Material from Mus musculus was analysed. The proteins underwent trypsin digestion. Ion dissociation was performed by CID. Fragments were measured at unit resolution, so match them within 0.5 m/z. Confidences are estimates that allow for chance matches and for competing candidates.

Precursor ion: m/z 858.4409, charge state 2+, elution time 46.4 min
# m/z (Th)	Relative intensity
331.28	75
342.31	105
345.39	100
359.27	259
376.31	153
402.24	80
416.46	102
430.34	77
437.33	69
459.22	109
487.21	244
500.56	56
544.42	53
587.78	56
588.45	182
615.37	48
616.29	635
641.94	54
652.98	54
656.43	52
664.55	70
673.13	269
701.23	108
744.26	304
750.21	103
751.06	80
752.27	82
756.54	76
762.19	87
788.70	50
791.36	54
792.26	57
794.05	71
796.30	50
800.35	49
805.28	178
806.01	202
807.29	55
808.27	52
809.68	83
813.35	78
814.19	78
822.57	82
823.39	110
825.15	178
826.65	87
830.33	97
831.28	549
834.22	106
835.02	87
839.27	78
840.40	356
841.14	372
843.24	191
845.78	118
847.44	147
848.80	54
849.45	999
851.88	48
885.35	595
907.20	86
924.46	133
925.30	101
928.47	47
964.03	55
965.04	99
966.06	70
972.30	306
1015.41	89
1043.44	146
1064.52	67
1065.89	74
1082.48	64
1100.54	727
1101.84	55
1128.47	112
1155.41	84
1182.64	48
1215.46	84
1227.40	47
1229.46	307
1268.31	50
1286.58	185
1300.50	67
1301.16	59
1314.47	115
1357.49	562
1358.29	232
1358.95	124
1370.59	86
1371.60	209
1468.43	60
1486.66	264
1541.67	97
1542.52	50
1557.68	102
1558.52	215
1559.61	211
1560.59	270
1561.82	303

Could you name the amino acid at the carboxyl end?
Arginine (R)

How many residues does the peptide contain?
Residue count: 16.

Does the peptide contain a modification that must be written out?
Yes. Modification(s): a TMT 6/10/11-plex tag on the N-terminus.

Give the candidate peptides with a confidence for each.
1) [+229.1629]-EGAEGASPSLSAAPSR - secure, 99%

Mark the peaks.
430.34: y4 | 701.23: y7 | 885.35: y9 | 972.30: y10 | 1043.44: y11 | 1100.54: y12 | 1229.46: y13 | 615.37: y13^2 | 1300.50: y14 | 1357.49: y15 | 487.21: b3 | 616.29: b4 | 673.13: b5 | 744.26: b6 | 831.28: b7 | 928.47: b8 | 1015.41: b9 | 1128.47: b10 | 1215.46: b11 | 1286.58: b12 | 1541.67: b15 | 1082.48: y12-H2O | 813.35: b7-H2O | 331.28: a1 | 459.22: a3 | 359.27: y3 or b1 | 849.45: precursor-H2O^2 | 1542.52: b15 isotope

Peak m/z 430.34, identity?
mz=430.34; ion=y4; description=the last 4 residues (APSR), charge 1+